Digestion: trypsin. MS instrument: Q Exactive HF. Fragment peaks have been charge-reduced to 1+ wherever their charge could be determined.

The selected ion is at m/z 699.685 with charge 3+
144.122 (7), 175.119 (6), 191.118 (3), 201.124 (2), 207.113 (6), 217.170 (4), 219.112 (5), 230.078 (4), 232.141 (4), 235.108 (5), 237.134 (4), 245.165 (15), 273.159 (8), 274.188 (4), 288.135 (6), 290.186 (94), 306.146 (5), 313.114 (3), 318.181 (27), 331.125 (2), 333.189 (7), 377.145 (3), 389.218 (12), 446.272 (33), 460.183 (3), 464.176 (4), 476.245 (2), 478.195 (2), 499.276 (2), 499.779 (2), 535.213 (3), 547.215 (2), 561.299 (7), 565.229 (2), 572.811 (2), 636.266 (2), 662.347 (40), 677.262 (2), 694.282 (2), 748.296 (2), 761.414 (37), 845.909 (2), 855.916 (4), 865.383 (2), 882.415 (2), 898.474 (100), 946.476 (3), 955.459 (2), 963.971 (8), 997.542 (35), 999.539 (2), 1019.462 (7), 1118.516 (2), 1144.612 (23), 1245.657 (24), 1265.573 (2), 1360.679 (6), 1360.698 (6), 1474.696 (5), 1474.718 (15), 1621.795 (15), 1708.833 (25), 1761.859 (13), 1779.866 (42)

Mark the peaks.
* 175.119 = y1+ +R
* 232.141 = y2+ +G
* 333.189 = y3+ +T
* 446.272 = y4+ +L
* 561.299 = y5+ +D
* 662.347 = y6+ +T
* 761.414 = y7+ +V
* 898.474 = y8+ +H
* 997.542 = y9+ +V
* 499.276 = y9++
* 1144.612 = y10+ +F
* 572.811 = y10++
* 1245.657 = y11+ +T
* 1360.679 = y12+ +D
* 1474.718 = y13+ +N
* 1621.795 = y14+ +F
* 1708.833 = y15+ +S
* 1779.866 = y16+ +A
* 963.971 = y17++ +F
* 318.181 = b2+ +(cam)-IF
* 389.218 = b3+ +A
* 476.245 = b4+ +S
* 845.909 = y15-H2O++
* 1761.859 = y16-H2O+
* 955.459 = y17-NH3++
* 290.186 = a2+
* 191.118 = internal-FA-CO
* 201.124 = internal-VT
* 207.113 = internal-SF-CO
* 219.112 = internal-FA
* 230.078 = internal-ND
* 235.108 = internal-SF
* 237.134 = internal-VH
* 288.135 = internal-FAS-H2O
* 306.146 = internal-FAS
* 313.114 = internal-NDT-H2O
* 331.125 = internal-NDT
* 377.145 = internal-FND
* 464.176 = internal-SFND
* 478.195 = internal-FNDT
* 499.779 = y9++ isotope

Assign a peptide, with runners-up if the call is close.
(cam)-IFASFNDTFVHVTDLTGR [85%]

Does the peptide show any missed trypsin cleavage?
It has none.

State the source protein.
40S ribosomal protein S14 (BJF96_g1594, A0A2J8EM92), residues 33 to 50.